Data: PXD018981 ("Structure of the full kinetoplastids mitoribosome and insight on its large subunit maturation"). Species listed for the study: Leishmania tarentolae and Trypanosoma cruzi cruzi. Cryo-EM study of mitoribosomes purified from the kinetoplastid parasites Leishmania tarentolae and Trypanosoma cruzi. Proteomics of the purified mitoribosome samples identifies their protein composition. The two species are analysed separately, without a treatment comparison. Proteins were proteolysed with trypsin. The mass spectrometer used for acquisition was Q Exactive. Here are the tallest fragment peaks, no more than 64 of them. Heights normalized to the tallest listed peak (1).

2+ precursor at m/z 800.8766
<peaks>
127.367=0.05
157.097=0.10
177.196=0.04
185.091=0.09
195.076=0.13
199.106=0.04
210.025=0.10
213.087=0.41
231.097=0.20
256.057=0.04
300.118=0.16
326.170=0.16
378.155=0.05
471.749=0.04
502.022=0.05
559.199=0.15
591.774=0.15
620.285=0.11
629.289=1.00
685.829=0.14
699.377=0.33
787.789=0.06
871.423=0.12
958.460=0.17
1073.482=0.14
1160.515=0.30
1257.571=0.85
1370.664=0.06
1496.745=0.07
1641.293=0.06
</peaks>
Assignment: ETLPSDSGDGPARLEG
Match probability: 0.90
Calculated monoisotopic mass: 1599.7376 Da | Precursor error: +0.6 ppm | Explained intensity: 84% | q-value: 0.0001 | Protein match: Uncharacterized protein (C3747_113g97, A0A2V2WEB9) | Position in protein: 235-250 | Measured neutral mass: 1599.739 Da
Peak labels:
<peaks>
127.367=0.05 unknown
157.097=0.10 int. PS-CO
177.196=0.04 unknown
185.091=0.09 int. PS
195.076=0.13 unknown
199.106=0.04 unknown
210.025=0.10 unknown
213.087=0.41 b2-H2O
231.097=0.20 b2
256.057=0.04 unknown
300.118=0.16 int. PSD
326.170=0.16 b3-H2O
378.155=0.05 unknown
471.749=0.04 unknown
502.022=0.05 unknown
559.199=0.15 int. PSDSGD
591.774=0.15 unknown
620.285=0.11 y13-H2O^2+
629.289=1.00 y13^2+
685.829=0.14 y14^2+
699.377=0.33 y7
787.789=0.06 unknown
871.423=0.12 y9
958.460=0.17 y10
1073.482=0.14 y11
1160.515=0.30 y12
1257.571=0.85 y13
1370.664=0.06 y14
1496.745=0.07 unknown
1641.293=0.06 unknown
</peaks>